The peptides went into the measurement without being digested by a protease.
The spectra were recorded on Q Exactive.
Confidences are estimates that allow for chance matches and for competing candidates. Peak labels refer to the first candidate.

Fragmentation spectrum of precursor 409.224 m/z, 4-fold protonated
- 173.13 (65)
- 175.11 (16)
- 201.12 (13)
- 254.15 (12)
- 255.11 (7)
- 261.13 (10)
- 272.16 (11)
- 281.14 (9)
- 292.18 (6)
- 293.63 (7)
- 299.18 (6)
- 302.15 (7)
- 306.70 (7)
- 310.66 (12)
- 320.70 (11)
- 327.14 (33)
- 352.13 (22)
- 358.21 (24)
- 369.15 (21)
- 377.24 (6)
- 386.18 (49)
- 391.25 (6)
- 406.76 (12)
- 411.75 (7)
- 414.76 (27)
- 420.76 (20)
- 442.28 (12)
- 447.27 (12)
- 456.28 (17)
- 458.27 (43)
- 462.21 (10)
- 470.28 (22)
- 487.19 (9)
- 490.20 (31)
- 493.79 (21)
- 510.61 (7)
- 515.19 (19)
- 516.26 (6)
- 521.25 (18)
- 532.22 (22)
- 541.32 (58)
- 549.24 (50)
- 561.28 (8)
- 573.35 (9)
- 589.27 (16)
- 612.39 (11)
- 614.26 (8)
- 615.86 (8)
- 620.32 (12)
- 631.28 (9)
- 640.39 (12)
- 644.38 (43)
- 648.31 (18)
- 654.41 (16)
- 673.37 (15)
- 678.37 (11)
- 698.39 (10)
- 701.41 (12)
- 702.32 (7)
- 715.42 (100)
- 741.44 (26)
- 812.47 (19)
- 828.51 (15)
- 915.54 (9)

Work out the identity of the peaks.
175.11 -> y2 +VG; 573.35 -> y5 +RNK; 644.38 -> y6 +A; 715.42 -> y7 +A; 358.21 -> y7^2+; 828.51 -> y8 +L; 414.76 -> y8^2+; 915.54 -> y9 +S; 458.27 -> y9^2+; 493.79 -> y10^2+ +A; 386.18 -> b3 +NDR; 549.24 -> b4 +Y; 648.31 -> b5 +V; 698.39 -> y7-NH3; 615.86 -> y12-H2O^2+; 369.15 -> b3-NH3; 532.22 -> b4-NH3; 631.28 -> b5-NH3; 702.32 -> b6-NH3; 521.25 -> a4; 620.32 -> a5; 173.13 -> internal SL-CO; 201.12 -> internal SL; 254.15 -> internal ASL-H2O; 272.16 -> internal ASL; 299.18 -> internal AAR; 470.28 -> internal ARNK

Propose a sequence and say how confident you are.
NDRYVASLAARNKVG, 99%

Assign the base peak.
For m/z 715.42, the assignment is y7: the last 7 residues (AARNKVG), charge 1+.

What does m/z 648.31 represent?
The ion observed at m/z 648.31 is b5. It represents the first 5 residues (NDRYV), charge 1+.